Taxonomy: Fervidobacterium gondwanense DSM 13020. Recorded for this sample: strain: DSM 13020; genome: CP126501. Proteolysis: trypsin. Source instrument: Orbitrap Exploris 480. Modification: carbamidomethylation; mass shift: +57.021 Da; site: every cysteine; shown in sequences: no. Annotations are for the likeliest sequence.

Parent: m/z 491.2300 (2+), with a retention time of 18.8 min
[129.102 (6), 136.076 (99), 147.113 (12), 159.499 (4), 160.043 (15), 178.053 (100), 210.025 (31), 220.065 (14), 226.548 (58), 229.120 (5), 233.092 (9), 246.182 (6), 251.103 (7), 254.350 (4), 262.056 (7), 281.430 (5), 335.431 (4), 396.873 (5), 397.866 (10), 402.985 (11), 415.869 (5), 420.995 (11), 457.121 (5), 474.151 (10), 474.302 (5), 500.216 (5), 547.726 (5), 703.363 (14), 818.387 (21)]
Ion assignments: 147.113 is y1 +K; 246.182 is y2 +V; 703.363 is y6; 818.387 is y7 +D; 129.102 is y1-H2O; 251.103 is a2; 136.076 is Imm-Y
Matches:
1. YDNDEVVK: high, 98%
Mods: none
Explained intensity: 33%
Species: Fervidobacterium gondwanense
Residues whose order the peaks leave open: N3-V6